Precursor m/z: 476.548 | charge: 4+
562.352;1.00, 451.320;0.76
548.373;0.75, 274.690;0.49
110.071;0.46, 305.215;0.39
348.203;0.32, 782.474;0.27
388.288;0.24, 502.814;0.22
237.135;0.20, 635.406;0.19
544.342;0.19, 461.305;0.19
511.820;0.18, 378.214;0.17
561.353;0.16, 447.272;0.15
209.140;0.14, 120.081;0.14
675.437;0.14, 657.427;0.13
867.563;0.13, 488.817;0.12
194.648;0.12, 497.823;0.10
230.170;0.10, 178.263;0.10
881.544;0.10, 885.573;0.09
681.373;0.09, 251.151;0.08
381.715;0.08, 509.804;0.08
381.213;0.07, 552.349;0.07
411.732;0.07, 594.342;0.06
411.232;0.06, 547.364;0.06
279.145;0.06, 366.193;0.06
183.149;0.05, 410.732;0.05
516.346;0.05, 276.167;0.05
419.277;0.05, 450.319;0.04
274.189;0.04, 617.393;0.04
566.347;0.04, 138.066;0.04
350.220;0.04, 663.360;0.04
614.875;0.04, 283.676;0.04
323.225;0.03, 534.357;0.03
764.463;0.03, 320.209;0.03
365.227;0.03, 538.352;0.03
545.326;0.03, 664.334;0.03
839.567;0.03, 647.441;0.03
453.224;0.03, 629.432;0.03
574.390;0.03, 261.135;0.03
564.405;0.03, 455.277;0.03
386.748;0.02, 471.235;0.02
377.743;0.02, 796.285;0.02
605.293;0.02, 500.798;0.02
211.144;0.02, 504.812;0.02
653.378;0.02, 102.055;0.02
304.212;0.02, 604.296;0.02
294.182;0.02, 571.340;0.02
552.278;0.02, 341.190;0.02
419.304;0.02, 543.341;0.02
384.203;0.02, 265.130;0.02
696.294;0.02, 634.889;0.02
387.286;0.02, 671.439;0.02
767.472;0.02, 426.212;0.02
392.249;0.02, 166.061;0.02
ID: EK(tmtpro)IPLHVFSPK(tmtpro) 0.99
Mods: a TMTpro tag on K2 and a TMTpro tag on K11; Molecular formula: C78[13C]14H149N17[15N]4O21; Theoretical neutral mass: 1902.1588 Da; Explained intensity: 73%; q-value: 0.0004; Precursor neutral mass: 1902.163 Da
Labelled peaks: 451.320: y1 | 548.373: y2 | 274.690: y2++ | 635.406: y3 | 782.474: y4 | 881.544: y5 | 509.804: y6++ | 566.347: y7++ | 614.875: y8++ | 562.352: b2 | 675.437: b3 | 386.748: b4++ | 885.573: b5 | 511.820: b6++ | 561.353: b7++ | 634.889: b8++ | 617.393: y3-H2O | 764.463: y4-H2O | 500.798: y6-H2O++ | 544.342: b2-H2O | 545.326: b2-NH3 | 657.427: b3-H2O | 377.743: b4-H2O++ | 867.563: b5-H2O | 502.814: b6-H2O++ | 552.349: b7-H2O++ | 102.055: a1 | 534.357: a2 | 647.441: a3 | 183.149: int. IP-CO | 209.140: int. HV-CO | 211.144: int. IP | 237.135: int. HV | 251.151: int. LH | 348.203: int. PLH | 350.220: int. LHV | 384.203: int. HVF | 447.272: int. PLHV | 471.235: int. HVFS | 594.342: int. PLHVF | 681.373: int. PLHVFS | 110.071: H immonium | 120.081: F immonium | 305.215: tag ion

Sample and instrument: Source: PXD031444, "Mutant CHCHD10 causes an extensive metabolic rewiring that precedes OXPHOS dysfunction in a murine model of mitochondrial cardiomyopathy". The material is from Mus musculus. Recorded for this sample: material: heart. The sample was digested using trypsin. How were the spectra acquired? On Orbitrap Fusion Lumos, using HCD.